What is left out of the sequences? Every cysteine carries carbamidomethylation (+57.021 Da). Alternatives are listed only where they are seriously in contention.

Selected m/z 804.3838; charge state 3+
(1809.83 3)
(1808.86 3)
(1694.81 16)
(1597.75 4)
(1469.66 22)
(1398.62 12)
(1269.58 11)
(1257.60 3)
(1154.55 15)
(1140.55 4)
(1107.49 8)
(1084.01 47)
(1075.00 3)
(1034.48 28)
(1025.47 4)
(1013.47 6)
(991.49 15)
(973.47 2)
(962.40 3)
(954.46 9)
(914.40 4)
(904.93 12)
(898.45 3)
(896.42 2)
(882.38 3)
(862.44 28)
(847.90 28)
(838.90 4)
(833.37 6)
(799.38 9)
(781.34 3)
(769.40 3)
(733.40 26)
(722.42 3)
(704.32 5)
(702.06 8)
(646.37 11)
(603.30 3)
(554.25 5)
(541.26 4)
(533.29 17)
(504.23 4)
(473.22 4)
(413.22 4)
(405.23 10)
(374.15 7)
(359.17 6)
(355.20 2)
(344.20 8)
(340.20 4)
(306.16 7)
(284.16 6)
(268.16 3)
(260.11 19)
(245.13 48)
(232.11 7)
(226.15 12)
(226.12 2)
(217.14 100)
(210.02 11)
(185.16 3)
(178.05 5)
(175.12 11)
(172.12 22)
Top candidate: MIVCVNPKAEDYEESLQVMR - 99%
Calculated mass: 2410.1331 Da | Mass error: -1.5 ppm | Intensity explained: 84% | Bond coverage: 19 of 19
Fragment matches:
  175.12 y1
  306.16 y2
  405.23 y3
  533.29 y4
  646.37 y5
  733.40 y6
  862.44 y7
  991.49 y8
  1154.55 y9
  1269.58 y10
  1398.62 y11
  1469.66 y12
  1597.75 y13
  799.38 y13++
  1694.81 y14
  847.90 y14++
  1808.86 y15
  904.93 y15++
  954.46 y16++
  1034.48 y17++
  1084.01 y18++
  1140.55 y19++
  245.13 b2
  344.20 b3
  504.23 b4
  603.30 b5
  1257.60 b11
  973.47 y8-H2O
  838.90 y14-H2O++
  896.42 y15-NH3++
  1025.47 y17-H2O++
  1075.00 y18-H2O++
  217.14 a2
  226.15 int(PK)
  232.11 int(VC-CO)
  260.11 int(VC)
  340.20 int(NPK)
  359.17 int(VCV)
  374.15 int(CVN)
  473.22 int(VCVN)
  541.26 int(PKAED)
  704.32 int(PKAEDY)

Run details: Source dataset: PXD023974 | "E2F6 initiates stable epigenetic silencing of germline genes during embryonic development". Source species: Mus musculus. Recorded for this sample: strain: E14TG2a embryonic stem cells; material: nuclear extract; genotype: 3xHA-E2F6 expressing; treatment: anti-HA immunoprecipitation. Spectrometer: Q Exactive Plus.